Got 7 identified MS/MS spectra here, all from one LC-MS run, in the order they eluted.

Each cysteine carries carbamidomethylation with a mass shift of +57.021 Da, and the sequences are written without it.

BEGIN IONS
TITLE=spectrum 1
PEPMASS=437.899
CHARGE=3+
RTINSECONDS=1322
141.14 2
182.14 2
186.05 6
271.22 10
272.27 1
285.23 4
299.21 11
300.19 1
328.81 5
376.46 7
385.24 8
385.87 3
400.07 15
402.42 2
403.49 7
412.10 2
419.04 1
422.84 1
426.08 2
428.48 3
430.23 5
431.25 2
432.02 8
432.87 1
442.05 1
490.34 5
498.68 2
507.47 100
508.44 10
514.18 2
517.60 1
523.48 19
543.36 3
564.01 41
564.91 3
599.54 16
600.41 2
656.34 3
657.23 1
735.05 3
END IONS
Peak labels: y4++ (285.23); y6++ +IS (385.24); y8++ +MI (507.47); y9++ +I (564.01); y10++ +A (599.54); y10+++ (400.07); b3 +GGA (186.05); b4 +I (299.21); b5 +M (430.23); b6 +I (543.36); a4 (271.22); b5 isotope (431.25)
Proposed peptide: GGAIMIISHQER
How sure: 0.99
Modifications: none; Formula: C55H94N18O17S; Calculated monoisotopic mass: 1310.6765 Da; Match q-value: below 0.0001

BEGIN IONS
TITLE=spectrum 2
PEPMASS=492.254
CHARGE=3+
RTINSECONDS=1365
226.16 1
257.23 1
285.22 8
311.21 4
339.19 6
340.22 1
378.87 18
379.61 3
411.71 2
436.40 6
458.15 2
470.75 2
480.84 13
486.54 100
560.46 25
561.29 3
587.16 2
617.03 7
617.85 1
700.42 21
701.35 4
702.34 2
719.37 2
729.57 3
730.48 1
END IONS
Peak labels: y6++ (378.87); y7++ +D (436.40); y9++ +FT (560.46); y10++ +I (617.03); y10+++ (411.71); b6 (719.37); b3-NH3 (339.19); precursor-H2O+++ (486.54)
Proposed peptide: QNIFTDPQKPMR
How sure: 0.90
Modifications: none; Formula: C64H103N19O19S; Calculated monoisotopic mass: 1473.7398 Da; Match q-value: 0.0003

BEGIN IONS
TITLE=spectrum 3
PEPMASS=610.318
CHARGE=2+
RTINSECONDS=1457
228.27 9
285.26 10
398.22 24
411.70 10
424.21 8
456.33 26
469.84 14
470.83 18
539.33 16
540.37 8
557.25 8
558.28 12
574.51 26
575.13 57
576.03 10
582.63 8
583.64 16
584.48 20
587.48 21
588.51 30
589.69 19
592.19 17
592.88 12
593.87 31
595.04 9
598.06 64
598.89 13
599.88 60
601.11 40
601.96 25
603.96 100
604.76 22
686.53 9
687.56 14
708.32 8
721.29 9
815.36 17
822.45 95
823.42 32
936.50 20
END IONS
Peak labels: y3 +YNK (424.21); y4 +D (539.33); y7 +PSV (822.45); y7++ (411.70); y8 +N (936.50); b4 (398.22); y6-NH3 (708.32); y7 isotope (823.42)
Proposed peptide: LGLNPSVDYNK
How sure: 0.99
Modifications: none; Formula: C54H86N14O18; Calculated monoisotopic mass: 1218.6245 Da; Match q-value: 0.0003

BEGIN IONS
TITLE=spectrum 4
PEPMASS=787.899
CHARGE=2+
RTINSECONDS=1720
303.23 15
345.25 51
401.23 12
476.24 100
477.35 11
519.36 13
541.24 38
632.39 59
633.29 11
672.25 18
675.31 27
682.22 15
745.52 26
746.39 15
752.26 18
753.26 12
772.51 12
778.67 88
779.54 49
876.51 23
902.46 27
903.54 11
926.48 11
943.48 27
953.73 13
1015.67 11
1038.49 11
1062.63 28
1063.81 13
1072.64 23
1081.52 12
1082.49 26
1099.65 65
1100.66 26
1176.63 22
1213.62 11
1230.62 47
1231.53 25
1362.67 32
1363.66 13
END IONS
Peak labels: y3 +PTK (345.25); y4 +M (476.24); y6 +GV (632.39); y7 +L (745.52); y8 +M (876.51); y10 +GE (1062.63); y11 +N (1176.63); y13 +DA (1362.67); b9 (943.48); b11 +GV (1099.65); b12 +M (1230.62); b9-NH3 (926.48); b11-H2O (1081.52); b11-NH3 (1082.49); b12-NH3 (1213.62); precursor-H2O++ (778.67); y4 isotope (477.35); y6 isotope (633.29); y7 isotope (746.39); y10 isotope (1063.81); b11 isotope (1100.66); b12 isotope (1231.53); y13 isotope (1363.66)
Proposed peptide: VIDANGEMLGVMPTK
How sure: 0.99
Modifications: none; Formula: C67H115N17O22S2; Calculated monoisotopic mass: 1573.7844 Da; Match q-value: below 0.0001

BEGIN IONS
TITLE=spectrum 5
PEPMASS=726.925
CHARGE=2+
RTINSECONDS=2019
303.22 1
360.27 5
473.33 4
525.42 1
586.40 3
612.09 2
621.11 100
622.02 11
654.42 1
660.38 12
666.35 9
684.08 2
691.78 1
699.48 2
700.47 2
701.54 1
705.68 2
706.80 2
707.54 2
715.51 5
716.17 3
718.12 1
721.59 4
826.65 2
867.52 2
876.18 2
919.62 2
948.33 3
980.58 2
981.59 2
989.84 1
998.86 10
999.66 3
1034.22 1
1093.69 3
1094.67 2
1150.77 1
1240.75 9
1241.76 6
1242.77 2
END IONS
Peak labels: y3 +AGR (303.22); y4 +G (360.27); y5 +I (473.33); y6 +I (586.40); y7 +L (699.48); y12 (1240.75); y12++ (621.11); b8 (867.52); b9 +I (980.58); b10 +I (1093.69); b9 isotope (981.59); b10 isotope (1094.67); y12 isotope (1241.76)
Proposed peptide: LVPDDTLLIIGAGR
How sure: 0.90
Modifications: none; Formula: C65H113N17O20; Calculated monoisotopic mass: 1451.8348 Da; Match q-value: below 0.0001

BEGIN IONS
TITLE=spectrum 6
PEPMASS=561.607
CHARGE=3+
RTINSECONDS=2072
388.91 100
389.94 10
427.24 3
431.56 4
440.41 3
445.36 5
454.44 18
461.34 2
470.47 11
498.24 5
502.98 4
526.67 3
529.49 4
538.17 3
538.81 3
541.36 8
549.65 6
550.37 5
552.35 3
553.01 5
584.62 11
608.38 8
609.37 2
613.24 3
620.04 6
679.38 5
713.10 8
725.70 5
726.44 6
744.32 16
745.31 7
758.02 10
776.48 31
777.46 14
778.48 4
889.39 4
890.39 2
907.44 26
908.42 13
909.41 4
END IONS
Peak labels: y5 (461.34); y6 +F (608.38); y7 +A (679.38); y8 +P (776.48); y8++ (388.91); y9++ +Y (470.47); y11++ +DL (584.62); y12++ +A (620.04); y13++ +W (713.10); b6 (744.32); b7 +Y (907.44); b7++ (454.44); b3-H2O (427.24); b4-H2O (498.24); b5-H2O (613.24); b6-H2O (726.44); b7-H2O (889.39); y6 isotope (609.37); b6 isotope (745.31); b7-H2O isotope (890.39); b7 isotope (908.42)
Proposed peptide: EEWADLYPAFAATAK
How sure: 0.99
Modifications: none; Formula: C79H111N17O24; Calculated monoisotopic mass: 1681.7988 Da; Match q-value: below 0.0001

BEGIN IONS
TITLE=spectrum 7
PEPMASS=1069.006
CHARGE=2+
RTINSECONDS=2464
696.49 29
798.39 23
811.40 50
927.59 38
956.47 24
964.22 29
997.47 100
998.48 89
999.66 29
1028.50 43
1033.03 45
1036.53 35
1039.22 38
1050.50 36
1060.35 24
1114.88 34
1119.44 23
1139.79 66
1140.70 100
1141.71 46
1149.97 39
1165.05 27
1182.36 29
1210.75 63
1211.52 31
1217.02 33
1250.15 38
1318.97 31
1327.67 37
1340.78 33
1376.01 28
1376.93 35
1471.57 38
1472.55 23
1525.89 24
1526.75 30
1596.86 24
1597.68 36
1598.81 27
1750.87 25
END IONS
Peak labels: y6 (696.49); y7 +D (811.40); y8 +W (997.47); y10 +AA (1139.79); y11 +A (1210.75); y14 +DAE (1525.89); y15 +A (1596.86); b9 (798.39); b10 +E (927.59); b13 +AAA (1140.70); b17 (1597.68); precursor-H2O++ (1060.35); b13 isotope (1141.71); b17 isotope (1598.81)
Proposed peptide: GIADALADAEAAAWDGVEYTK
How sure: 0.90
Modifications: none; Formula: C94H141N23O34; Calculated monoisotopic mass: 2136.0011 Da; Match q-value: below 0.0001

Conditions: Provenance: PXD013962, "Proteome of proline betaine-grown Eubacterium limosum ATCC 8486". The sample derives from Eubacterium limosum. The study asks which enzymes let the human gut acetogen Eubacterium limosum demethylate proline betaine to N-methyl proline. Cells grown on defined medium with proline betaine were profiled by proteomics, and the proteomes were compared with lactate-grown cells to find the proline betaine:tetrahydrofolate methyltransferase system. Sample details: strain: ATCC 8486; material: cells; medium: defined medium with 50 mM proline betaine; treatment: growth substrate proline betaine. Protease: trypsin. The mass spectrometer was Orbitrap Fusion. Expect fragment mass errors of up to 0.5 m/z.